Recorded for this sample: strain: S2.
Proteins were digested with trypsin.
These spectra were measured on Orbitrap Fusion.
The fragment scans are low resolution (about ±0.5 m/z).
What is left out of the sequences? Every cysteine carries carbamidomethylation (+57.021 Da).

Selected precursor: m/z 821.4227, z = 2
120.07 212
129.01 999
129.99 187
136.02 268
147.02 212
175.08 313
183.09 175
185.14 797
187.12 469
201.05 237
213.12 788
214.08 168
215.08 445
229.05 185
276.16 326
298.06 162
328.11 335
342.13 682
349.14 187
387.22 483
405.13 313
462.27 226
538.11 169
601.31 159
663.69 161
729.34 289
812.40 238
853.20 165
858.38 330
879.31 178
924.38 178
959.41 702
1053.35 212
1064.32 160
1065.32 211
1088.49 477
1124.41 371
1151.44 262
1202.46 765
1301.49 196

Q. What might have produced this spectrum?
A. FKEIAEAYEVLSDK
Est. probability: 0.99

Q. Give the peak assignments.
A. 129.01 [y1-H2O], 387.22 [b3-H2O], 1124.41 [y10], 276.16 [b2], 405.13 [b3], 136.02 [Imm-Y], 812.40 [precursor-H2O++], 462.27 [y4], 1053.35 [y9], 147.02 [y1], 349.14 [y3], 924.38 [y8], 853.20 [y7], 1064.32 [b9-NH3]

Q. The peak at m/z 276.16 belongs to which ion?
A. m/z 276.16 is b2: the first 2 residues (FK), charge 1+.

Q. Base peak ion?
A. The peak at m/z 129.01 is y1-H2O: the last residue (K), charge 1+ after loss of water.